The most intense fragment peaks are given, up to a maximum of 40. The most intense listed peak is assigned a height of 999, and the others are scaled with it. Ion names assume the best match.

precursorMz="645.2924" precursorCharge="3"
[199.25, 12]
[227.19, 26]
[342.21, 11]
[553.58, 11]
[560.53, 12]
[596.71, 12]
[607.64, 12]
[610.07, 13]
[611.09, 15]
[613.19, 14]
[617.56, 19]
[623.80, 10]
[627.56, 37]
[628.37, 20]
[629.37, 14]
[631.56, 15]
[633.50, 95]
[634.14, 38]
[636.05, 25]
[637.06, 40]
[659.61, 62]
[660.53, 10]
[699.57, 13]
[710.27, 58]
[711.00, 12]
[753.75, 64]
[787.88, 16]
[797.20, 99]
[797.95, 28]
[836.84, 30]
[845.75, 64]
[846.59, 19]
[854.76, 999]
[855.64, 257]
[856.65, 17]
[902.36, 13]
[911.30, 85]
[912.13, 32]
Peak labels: [(659.61, "y11^2"), (710.27, "y12^2 +T"), (753.75, "y13^2 +S"), (797.20, "y14^2 +S"), (854.76, "y15^2 +D"), (911.30, "y16^2 +L"), (227.19, "b2 +IL")]
Suggested sequence: ILDSSTPDGDEEDRQEK
Confidence: 0.99
Mods: none
Cleavages seen: 6 of 16
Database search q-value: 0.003
Organism: Selaginella moellendorffii
Cleavage: one end was not made by the enzyme
Order taken from the database: P7-K17

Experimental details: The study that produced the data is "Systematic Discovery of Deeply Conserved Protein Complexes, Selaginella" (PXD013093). Sample species: Selaginella moellendorffii. Proteolysis was carried out with trypsin. Instrument used: Orbitrap Fusion Lumos. Fragment masses are of low resolution, good to about 0.5 m/z.